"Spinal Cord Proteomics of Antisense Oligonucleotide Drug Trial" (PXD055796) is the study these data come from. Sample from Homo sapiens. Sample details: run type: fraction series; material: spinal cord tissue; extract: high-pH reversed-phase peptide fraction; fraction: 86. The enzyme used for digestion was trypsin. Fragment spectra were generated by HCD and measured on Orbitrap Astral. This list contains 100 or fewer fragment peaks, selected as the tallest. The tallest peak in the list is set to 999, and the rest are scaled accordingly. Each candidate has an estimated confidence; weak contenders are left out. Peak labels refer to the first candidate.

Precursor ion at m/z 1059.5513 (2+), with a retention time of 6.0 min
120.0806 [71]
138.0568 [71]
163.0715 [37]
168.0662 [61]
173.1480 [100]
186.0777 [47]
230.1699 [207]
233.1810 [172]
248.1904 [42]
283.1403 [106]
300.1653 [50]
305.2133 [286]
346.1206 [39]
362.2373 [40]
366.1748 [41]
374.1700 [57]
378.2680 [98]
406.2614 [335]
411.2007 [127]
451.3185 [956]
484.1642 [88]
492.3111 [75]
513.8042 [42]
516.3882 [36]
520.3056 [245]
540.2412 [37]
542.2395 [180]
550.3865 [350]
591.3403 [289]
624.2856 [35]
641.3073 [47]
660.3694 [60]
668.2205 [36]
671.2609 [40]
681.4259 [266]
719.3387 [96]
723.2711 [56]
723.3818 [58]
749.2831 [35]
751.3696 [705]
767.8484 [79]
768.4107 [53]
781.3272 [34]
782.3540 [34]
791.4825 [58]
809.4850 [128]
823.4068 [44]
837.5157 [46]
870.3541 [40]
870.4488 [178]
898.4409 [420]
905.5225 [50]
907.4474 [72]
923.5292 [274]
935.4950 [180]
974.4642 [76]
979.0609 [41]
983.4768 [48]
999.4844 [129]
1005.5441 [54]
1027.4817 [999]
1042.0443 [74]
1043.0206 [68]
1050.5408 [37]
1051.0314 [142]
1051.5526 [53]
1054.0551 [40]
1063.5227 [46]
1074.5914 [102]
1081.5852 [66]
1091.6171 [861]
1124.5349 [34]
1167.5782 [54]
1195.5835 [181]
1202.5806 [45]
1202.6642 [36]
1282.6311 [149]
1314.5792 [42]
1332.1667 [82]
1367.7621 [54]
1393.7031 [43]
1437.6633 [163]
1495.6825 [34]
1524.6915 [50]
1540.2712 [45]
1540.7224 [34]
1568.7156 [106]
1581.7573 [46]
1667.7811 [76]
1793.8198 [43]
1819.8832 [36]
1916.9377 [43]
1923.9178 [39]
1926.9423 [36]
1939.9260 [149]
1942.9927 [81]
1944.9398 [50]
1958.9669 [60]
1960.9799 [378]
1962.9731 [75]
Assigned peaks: y1+ at 451.3185 | y2+ at 550.3865 | y3+ at 681.4259 | y4+ at 809.4850 | y5+ at 923.5292 | y7+ at 1091.6171 | b1+ at 406.2614 | b2+ at 520.3056 | b3+ at 591.3403 | b4+ at 751.3696 | b5+ at 898.4409 | b6+ at 1027.4817 | b7+ at 1124.5349 | b10+ at 1437.6633 | b11+ at 1568.7156 | b12+ at 1667.7811 | y7-NH3+ at 1074.5914 | y11-NH3+ at 1581.7573 | a1+ at 378.2680 | a2+ at 492.3111 | a5+ at 870.4488 | a6+ at 999.4844 | a11+ at 1540.7224 | prec-H2O++ at 1050.5408 | prec-NH3++ at 1051.0314 | internal PAN at 283.1403 | internal FEP at 374.1700 | internal PANQ at 411.2007 | internal PANQM at 542.2395 | internal PANQMV at 641.3073 | immonium F at 120.0806 | whole tag at 305.2133
Call: [TMTpro]-TNAC[Carbamidomethyl]FEPANQMVK[TMTpro]
Confidence in the match: 99%
Formula: C79[13C]14H150N20[15N]4O27S2 | Calculated monoisotopic mass: 2117.0895 Da | Error: -0.7 ppm | Matched intensity: 63% | Cleavages seen: 12 of 12 | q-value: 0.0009 | Precursor neutral mass: 2117.088 Da | Specificity: one end was not made by the enzyme